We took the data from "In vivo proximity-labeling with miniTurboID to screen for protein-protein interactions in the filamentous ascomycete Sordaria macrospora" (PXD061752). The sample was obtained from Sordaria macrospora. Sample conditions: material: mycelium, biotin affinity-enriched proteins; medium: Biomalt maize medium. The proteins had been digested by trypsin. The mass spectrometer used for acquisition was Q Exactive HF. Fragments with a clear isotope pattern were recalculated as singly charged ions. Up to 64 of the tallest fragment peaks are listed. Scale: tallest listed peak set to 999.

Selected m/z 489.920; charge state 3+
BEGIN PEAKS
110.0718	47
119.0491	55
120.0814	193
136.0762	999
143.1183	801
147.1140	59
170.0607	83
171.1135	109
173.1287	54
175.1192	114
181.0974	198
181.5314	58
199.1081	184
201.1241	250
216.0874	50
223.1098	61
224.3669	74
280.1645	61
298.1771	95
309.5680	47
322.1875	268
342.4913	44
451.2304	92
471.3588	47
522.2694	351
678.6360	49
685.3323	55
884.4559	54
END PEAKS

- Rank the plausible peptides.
  GIPTVIDSYAEFR [0.99]

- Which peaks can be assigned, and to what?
  120.0814 (Imm-F), 136.0762 (Imm-Y), 143.1183 (a2), 171.1135 (b2), 173.1287 (int. TV-CO), 175.1192 (y1), 181.0974 (int. PT-H2O), 199.1081 (int. PT), 201.1241 (int. TV), 280.1645 (int. PTV-H2O), 298.1771 (int. PTV), 322.1875 (y2), 451.2304 (y3), 522.2694 (y4), 685.3323 (y5)

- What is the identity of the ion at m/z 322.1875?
  m/z 322.1875, ion y2, the last 2 residues (FR), charge 1+.

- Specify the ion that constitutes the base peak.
  m/z 136.0762: Imm-Y, the immonium ion of tyrosine.

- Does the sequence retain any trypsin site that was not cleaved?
  None were missed.